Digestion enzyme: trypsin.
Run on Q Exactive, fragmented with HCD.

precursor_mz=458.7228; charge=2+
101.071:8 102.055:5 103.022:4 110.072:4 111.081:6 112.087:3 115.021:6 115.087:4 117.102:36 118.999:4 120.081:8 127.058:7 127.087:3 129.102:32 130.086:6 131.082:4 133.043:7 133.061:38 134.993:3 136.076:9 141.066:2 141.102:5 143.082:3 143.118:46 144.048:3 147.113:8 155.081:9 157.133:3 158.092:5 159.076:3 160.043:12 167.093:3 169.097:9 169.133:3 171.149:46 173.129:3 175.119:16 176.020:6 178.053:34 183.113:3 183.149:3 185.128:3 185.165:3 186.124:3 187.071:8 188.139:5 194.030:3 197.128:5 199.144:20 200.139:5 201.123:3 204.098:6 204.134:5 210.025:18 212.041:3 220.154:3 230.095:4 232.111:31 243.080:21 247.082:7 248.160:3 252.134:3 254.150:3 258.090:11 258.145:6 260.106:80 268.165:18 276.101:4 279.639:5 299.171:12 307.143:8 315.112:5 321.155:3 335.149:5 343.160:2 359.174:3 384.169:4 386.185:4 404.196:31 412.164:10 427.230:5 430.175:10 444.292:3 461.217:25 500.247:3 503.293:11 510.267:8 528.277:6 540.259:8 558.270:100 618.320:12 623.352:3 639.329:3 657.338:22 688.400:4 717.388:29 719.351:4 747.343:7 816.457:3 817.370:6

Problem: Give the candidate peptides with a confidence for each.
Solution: VC[+57.0215]VPGPC[+57.0215]K - 0.99

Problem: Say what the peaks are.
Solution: 129.102 -> y1-H2O | 130.086 -> y1-NH3 | 133.043 -> imm(C(cam)) | 147.113 -> y1 | 232.111 -> a2 | 252.134 -> int PGP | 254.150 -> int VPG | 260.106 -> b2 | 279.639 -> y5 2+ | 307.143 -> y2 | 315.112 -> int GPC[+57.0215] | 359.174 -> b3 | 386.185 -> y3-H2O | 404.196 -> y3 | 412.164 -> int PGPC[+57.0215] | 461.217 -> y4 | 558.270 -> y5 | 657.338 -> y6 | 817.370 -> y7
Probable co-eluting peptide: VVVDQVTR (2+), giving 175.119 -> y1 | 199.144 -> b2 | 503.293 -> y4 | 618.320 -> y5 | 717.388 -> y6 | 816.457 -> y7